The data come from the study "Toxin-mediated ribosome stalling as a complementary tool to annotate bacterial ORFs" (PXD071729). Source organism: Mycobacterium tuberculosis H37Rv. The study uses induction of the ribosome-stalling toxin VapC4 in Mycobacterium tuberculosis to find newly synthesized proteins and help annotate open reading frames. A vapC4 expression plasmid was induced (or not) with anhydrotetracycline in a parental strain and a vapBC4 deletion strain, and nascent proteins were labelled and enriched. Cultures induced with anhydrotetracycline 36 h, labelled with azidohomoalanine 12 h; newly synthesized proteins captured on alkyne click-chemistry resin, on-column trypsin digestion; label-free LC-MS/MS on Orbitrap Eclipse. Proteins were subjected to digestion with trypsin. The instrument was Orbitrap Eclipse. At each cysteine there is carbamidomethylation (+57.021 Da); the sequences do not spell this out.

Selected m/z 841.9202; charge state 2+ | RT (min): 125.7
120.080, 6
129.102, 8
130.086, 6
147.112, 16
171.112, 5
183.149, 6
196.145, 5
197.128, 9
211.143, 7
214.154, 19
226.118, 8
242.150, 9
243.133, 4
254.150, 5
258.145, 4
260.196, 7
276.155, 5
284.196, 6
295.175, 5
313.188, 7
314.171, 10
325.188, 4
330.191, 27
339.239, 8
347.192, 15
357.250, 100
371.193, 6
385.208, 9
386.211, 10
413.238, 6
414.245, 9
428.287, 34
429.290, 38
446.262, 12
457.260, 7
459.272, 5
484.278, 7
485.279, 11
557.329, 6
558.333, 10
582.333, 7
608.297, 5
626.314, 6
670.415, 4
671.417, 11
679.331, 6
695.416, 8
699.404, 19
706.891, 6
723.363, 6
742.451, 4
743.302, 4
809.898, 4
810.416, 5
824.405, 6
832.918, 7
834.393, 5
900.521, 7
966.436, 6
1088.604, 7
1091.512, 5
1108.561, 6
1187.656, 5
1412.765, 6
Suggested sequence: QIAFNSGLEPGVVAEK and an aluminium ion in place of three protons (+23.958 Da), position not fixed by the fragments
ID confidence: weak, 40%
Identified fragments:
- 699.404: y7
- 214.154: a2
- 147.112: y1
- 347.192: y3
- 446.262: y4
- 242.150: b2
- 129.102: y1-H2O
- 832.918: p-H2O 2+
- 313.188: b3
- 130.086: y1-NH3
- 120.080: immonium F
- 295.175: b3-H2O
- 834.393: y8-H2O
- 276.155: y2
- 254.150: int(PGV)
- 258.145: y2-H2O